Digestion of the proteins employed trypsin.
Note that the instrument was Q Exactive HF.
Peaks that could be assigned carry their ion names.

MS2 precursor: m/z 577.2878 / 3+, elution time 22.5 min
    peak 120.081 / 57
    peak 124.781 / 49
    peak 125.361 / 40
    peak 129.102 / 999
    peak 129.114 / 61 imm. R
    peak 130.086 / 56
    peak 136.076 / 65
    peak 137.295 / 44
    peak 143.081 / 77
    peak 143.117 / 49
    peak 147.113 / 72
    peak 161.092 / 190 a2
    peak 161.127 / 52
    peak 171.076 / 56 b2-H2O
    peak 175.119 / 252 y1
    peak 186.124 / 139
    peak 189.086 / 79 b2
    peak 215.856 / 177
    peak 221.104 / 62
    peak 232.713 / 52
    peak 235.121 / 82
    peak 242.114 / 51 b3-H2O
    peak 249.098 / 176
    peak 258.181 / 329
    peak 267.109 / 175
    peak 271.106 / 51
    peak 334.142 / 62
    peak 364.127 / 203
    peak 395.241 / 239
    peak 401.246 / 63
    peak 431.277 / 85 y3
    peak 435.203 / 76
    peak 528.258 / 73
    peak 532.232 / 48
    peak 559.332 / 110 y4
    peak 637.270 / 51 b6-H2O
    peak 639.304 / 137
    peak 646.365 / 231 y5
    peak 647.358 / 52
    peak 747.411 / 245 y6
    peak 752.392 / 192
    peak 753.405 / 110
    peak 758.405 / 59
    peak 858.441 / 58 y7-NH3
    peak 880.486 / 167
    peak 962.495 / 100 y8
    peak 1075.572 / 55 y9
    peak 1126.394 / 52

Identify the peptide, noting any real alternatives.
TSAEHELSQTSQQKR
Posterior probability: 99%

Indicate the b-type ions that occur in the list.
b2.

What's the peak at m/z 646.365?
For m/z 646.365, the assignment is y5: the last 5 residues (SQQKR), charge 1+.

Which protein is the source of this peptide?
Actin cytoskeleton-regulatory complex protein END3 (IFM60648_04383, A0ABQ1A792, Aspergillus lentulus), residues 537 to 551 (shared; other genes: 4).